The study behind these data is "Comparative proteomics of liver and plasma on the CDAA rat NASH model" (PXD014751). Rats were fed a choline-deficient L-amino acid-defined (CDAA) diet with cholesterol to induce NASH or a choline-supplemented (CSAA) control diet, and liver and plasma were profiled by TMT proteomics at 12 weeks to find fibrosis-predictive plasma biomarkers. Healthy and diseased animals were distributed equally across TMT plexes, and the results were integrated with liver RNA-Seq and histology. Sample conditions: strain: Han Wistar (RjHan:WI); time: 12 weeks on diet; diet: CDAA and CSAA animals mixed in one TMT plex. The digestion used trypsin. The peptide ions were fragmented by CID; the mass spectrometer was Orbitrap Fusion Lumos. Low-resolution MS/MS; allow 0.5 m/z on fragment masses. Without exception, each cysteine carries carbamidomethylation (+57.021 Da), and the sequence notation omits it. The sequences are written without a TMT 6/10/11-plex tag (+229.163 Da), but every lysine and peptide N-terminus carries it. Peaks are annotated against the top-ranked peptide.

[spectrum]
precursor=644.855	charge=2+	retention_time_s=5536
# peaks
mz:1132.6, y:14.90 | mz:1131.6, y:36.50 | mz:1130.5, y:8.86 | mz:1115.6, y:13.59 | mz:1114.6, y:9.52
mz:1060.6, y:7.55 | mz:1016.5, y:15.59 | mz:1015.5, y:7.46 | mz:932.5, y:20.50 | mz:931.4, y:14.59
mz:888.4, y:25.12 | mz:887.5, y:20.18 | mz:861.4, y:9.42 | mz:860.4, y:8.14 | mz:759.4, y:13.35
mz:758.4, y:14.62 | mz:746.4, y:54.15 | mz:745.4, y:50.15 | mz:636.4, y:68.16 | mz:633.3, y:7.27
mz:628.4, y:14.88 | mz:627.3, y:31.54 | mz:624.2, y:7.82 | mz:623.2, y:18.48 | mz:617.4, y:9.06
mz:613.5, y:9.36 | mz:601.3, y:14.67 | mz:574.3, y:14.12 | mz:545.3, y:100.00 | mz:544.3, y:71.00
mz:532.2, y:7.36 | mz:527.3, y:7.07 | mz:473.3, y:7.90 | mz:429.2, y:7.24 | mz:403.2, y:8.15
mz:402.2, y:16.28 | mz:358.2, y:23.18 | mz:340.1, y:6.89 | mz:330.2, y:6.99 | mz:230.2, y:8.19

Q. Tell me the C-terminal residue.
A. Arginine (R).

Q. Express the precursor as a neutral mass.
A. It is 1287.695 Da, since (m/z − 1.00728) × 2 gives that value.

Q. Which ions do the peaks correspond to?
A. 544.3 [b3], 745.4 [y6], 627.3 [b4-H2O or y5-NH3], 358.2 [b1], 887.5 [b6], 402.2 [y3], 758.4 [b5], 931.4 [y8], 1114.6 [b8], 860.4 [y7], 1015.5 [b7], 429.2 [b2], 527.3 [b3-NH3], 330.2 [a1]

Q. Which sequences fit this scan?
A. QADTLEQVR, very high

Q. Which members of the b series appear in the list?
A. b1, b2, b3, b5, b6, b7 and b8.

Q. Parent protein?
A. Rab GTPase-binding effector protein 2 (Rabep2, Q62835), residues 529 to 537.